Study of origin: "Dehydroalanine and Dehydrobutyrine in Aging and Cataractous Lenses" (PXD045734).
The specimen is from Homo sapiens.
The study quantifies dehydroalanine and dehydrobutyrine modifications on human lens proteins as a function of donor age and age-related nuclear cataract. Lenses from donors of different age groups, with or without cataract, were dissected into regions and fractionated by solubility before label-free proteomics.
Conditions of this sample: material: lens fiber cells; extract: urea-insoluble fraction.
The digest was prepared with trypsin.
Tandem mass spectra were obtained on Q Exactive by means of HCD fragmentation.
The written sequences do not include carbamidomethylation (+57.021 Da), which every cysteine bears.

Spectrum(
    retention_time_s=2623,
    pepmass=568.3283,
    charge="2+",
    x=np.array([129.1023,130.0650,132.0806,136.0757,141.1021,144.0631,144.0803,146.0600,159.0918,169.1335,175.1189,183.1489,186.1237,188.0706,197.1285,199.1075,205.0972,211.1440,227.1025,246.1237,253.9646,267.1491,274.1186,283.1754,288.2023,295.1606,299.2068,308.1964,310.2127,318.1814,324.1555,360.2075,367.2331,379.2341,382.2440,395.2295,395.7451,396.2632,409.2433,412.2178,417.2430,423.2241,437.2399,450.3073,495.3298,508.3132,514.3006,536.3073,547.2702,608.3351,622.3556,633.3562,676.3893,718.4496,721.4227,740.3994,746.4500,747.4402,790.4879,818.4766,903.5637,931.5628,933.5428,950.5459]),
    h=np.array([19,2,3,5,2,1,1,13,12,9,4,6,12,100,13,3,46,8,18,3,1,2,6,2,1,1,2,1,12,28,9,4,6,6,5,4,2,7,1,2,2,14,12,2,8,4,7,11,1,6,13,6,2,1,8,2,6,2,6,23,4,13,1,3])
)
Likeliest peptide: GKPLPEPVLW (99%)
Explained intensity: 47%
Cleavage: one end was not made by the enzyme
Assignments: 159.0918 W immonium, 186.1237 b2, 205.0972 y1, 283.1754 b3, 308.1964 int(PLP), 310.2127 int(PVL), 318.1814 y2, 324.1555 int(PEP), 360.2075 b7²⁺, 379.2341 b4-NH3, 396.2632 b4, 423.2241 int(PEPV), 437.2399 int(PLPE), 514.3006 y4, 536.3073 int(PEPVL), 622.3556 b6, 633.3562 int(PLPEPV), 740.3994 y6, 790.4879 a8, 818.4766 b8, 903.5637 a9, 931.5628 b9, 950.5459 y8